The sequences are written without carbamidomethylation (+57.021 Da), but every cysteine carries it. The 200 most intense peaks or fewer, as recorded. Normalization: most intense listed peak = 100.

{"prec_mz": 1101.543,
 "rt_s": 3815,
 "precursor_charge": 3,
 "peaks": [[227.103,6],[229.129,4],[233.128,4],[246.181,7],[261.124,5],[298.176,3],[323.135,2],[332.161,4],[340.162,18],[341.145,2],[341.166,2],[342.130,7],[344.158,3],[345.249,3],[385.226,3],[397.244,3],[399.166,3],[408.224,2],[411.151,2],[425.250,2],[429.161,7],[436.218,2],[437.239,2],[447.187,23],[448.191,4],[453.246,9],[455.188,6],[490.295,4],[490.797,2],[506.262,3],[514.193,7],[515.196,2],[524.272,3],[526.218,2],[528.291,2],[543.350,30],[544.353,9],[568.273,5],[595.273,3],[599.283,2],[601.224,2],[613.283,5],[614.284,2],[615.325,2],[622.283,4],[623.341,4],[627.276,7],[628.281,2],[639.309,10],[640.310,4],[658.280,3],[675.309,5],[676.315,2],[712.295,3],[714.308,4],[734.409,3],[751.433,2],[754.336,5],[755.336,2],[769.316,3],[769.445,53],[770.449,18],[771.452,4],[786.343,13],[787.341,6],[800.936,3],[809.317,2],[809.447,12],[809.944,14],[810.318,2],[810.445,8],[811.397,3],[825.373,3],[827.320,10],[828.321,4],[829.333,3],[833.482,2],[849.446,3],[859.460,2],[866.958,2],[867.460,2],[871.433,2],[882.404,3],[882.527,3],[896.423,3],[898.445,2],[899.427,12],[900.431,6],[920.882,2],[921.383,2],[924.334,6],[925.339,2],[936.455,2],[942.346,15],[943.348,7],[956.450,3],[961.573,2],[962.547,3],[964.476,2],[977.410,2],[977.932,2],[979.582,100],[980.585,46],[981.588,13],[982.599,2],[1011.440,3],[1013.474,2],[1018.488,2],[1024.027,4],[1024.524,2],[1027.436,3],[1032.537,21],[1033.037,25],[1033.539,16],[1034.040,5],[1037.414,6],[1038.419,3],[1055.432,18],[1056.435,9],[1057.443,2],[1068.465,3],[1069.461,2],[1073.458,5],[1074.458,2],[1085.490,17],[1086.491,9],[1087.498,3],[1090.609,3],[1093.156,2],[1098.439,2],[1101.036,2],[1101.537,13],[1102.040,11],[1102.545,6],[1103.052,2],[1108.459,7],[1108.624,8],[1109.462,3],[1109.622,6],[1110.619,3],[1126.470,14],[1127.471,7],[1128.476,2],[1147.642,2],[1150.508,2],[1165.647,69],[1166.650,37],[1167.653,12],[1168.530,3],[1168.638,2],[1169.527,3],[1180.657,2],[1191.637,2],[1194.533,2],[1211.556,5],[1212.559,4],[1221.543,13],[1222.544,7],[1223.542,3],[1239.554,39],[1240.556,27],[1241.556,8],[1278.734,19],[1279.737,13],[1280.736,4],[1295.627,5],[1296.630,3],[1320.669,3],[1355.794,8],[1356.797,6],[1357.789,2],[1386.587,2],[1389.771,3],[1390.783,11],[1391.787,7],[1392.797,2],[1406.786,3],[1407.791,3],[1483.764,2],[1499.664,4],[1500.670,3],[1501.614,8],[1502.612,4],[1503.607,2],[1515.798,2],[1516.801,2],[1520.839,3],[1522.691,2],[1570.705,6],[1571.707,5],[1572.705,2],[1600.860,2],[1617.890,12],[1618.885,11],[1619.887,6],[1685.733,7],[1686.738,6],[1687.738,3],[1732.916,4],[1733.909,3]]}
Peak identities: y2 = 246.18, y3 = 345.25, y5 = 543.35, y7 = 769.45, y7 2+ = 385.23, y8 = 882.53, y9 = 979.58, y9 2+ = 490.30, y10 = 1108.62, y11 = 1165.65, y12 = 1278.73, y13 = 1406.79, y14 = 1520.84, y15 = 1617.89, y15 2+ = 809.45, y16 = 1732.92, y16 2+ = 866.96, y19 2+ = 1032.54, b6 = 613.28, b8 = 896.42, b9 = 1011.44, b10 = 1126.47, b11 = 1239.55, b13 = 1499.66, b14 = 1570.71, b15 = 1685.73, y7-H2O = 751.43, y9-H2O = 961.57, y10-H2O = 1090.61, y11-H2O = 1147.64, y13-NH3 = 1389.77, y15-NH3 = 1600.86, y15-NH3 2+ = 800.94, y19-NH3 2+ = 1024.03, b6-H2O = 595.27, b10-H2O = 1108.46, b11-H2O = 1221.54, a11 = 1211.56, prec 3+ = 1101.54, internal PE = 227.10, internal PY-CO = 233.13, internal PY = 261.12, internal PTV = 298.18, internal PYA = 332.16, internal PNQ = 340.16, internal PED = 342.13, internal PTVV = 397.24, internal PWD = 399.17, internal PEDS = 429.16, internal EPLP = 437.24, internal PYAD = 447.19, internal PNQL = 453.25, internal DPNQ = 455.19, internal PWDD = 514.19, internal PEPTV = 524.27, internal PEDSP = 526.22, internal PEPTVV = 623.34, internal PWDDI = 627.28, internal PNQLGE = 639.31, internal PYADPN = 658.28, internal PEDSPW = 712.30, internal PNQ M+1 = 341.17, internal PYAD M+1 = 448.19, y9 2+ M+1 = 490.80, internal PWDD M+1 = 515.20, y5 M+1 = 544.35, b6 M+1 = 614.28, internal PWDDI M+1 = 628.28, internal PNQLGE M+1 = 640.31, y7 M+1 = 770.45, y7 M+2 = 771.45, y15 2+ M+1 = 809.94, y15 2+ M+2 = 810.45, y16 2+ M+1 = 867.46, y9 M+1 = 980.59, y9 M+2 = 981.59, y9 M+3 = 982.60, y19-NH3 2+ M+1 = 1024.52, y19 2+ M+1 = 1033.04, y19 2+ M+2 = 1033.54, y19 2+ M+3 = 1034.04, b10-H2O M+1 = 1109.46, y10 M+1 = 1109.62, y10 M+2 = 1110.62, b10 M+1 = 1127.47, b10 M+2 = 1128.48, y11 M+1 = 1166.65, y11 M+2 = 1167.65, a11 M+1 = 1212.56, b11-H2O M+1 = 1222.54, b11-H2O M+2 = 1223.54, b11 M+1 = 1240.56, b11 M+2 = 1241.56, y12 M+1 = 1279.74, y12 M+2 = 1280.74, y13 M+1 = 1407.79, b13 M+1 = 1500.67, b14 M+1 = 1571.71, b14 M+2 = 1572.71, y15 M+1 = 1618.89, y15 M+2 = 1619.89, b15 M+1 = 1686.74, b15 M+2 = 1687.74, y16 M+1 = 1733.91
Candidate peptides: {"LAPEDSPWDDIPYADPNQLGEPLPEPTVVK": 0.99}
Modifications: none | Chemical formula: C150H224N34O50 | Intensity explained: 72% | Bonds covered: 19 of 29 | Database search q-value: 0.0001 | Protein match: HlyB family (hlyB, P74176) | Position in protein: 260-289 | Neutral mass: 3301.607 Da | Order taken from the database: L1-S6, P7-W8, P12-Y13, P24-E25, P26-T27, V29-K30

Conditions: Source organism: Synechocystis sp. PCC 6803 substr. GT-I. Bead-beating lysis in 8 M urea/TEAB, DTT/CAA reduction-alkylation, Lys-C then trypsin digestion, C18 Sep-Pak cleanup; nanoLC on 50 cm C18 column, 90 min gradient, Q Exactive HF data-dependent Top 8 acquisition. Recorded for this sample: strain: PCC 6803 substrain GT-I; material: cells; medium: BG-11; setting: turbidostat photobioreactor, artificial day-night light regime, 7% CO2. The protease here was trypsin. Acquisition details: instrument Q Exactive HF, fragmentation HCD.